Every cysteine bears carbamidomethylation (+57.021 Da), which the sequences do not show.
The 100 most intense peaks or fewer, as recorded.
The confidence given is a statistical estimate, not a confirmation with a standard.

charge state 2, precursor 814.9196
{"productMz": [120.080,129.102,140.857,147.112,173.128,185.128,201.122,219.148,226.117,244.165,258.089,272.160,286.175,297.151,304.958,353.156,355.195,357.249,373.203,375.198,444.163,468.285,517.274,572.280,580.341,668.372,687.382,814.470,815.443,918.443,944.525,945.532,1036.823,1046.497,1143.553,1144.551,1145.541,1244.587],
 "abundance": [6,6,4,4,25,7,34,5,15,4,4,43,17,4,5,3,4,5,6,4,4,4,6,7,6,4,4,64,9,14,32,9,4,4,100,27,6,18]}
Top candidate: SIALTPQACGALSSPR
Confidence: 90%
Modified residues: only the fixed ones; Molecular formula: C68H117N21O23S; Theoretical neutral mass: 1627.8352 Da; Precursor mass error: -6.5 ppm; Matched intensity: 61%; Cleavages seen: 7 of 15; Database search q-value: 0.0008
Matched peaks: y11 at 1143.553, b3 at 272.160, b2 at 201.122, y11 iso1 at 1144.551, a2 at 173.128, y12 at 1244.587, internal ALT at 286.175, internal PQ at 226.117, y9 at 918.443, y11^2 at 572.280, internal IA at 185.128, y7 at 687.382, y10 at 1046.497, b5-H2O at 468.285, a3 at 244.165

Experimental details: Species: Mus musculus. Conditions of this sample: material: male germ cells; fraction: fraction 5. Digest: trypsin. Fragmentation by HCD; spectra measured on Q Exactive HF.